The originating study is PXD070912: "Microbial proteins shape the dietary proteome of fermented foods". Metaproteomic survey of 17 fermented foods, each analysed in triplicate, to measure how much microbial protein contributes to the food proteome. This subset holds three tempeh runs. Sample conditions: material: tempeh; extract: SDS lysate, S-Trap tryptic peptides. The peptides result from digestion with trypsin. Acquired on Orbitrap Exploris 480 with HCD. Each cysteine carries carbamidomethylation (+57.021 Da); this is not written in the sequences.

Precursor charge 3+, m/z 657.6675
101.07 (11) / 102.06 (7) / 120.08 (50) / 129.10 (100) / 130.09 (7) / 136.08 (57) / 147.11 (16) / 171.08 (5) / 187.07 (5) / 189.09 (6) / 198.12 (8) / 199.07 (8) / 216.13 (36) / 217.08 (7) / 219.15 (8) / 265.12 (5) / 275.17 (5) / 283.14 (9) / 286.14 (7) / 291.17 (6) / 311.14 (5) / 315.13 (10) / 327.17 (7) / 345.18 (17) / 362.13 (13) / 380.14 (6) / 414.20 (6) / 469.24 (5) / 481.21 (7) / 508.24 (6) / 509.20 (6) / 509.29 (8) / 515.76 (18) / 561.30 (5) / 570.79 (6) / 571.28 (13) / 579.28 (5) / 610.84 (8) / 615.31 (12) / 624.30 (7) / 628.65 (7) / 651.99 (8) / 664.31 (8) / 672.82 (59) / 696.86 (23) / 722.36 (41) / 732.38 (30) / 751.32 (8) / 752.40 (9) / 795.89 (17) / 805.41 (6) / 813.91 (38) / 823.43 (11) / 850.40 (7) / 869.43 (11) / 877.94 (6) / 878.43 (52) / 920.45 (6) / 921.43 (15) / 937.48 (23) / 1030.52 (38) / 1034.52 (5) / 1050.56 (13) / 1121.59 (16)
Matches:
1. SKEYAGDVALNAKDYAQK 99%
Modifications: none; Theoretical neutral mass: 1969.9745 Da; Matched intensity: 60%; Measured neutral mass: 1969.981 Da
Annotated peaks: 101.07 immonium Q | 102.06 immonium E | 129.10 y1-18 | 130.09 y1-17 | 136.08 immonium Y | 147.11 y1 | 198.12 b2-18 | 216.13 b2 | 275.17 y2 | 286.14 int(DVA) | 327.17 b3-18 | 345.18 b3 | 469.24 y8^2 | 508.24 b4 | 561.30 y10^2 | 579.28 b5 | 610.84 y11^2 | 624.30 y5 | 628.65 y17^3 | 651.99 precursor-17^3 | 696.86 y13^2 | 732.38 y14^2 | 751.32 b7 | 752.40 y6 | 813.91 y15^2 | 823.43 y7 | 850.40 b8 | 869.43 y16-18^2 | 878.43 y16^2 | 920.45 y8-17 | 921.43 b9 | 937.48 y8 | 1034.52 b10 | 1050.56 y9 | 1121.59 y10
Probably co-isolated: ESYFVDAQPQQKEEGSK, 3+, precursor 657.31. Ions: 217.08 b2 | 291.17 y3 | 380.14 b3 | 805.41 y7 | 1030.52 y9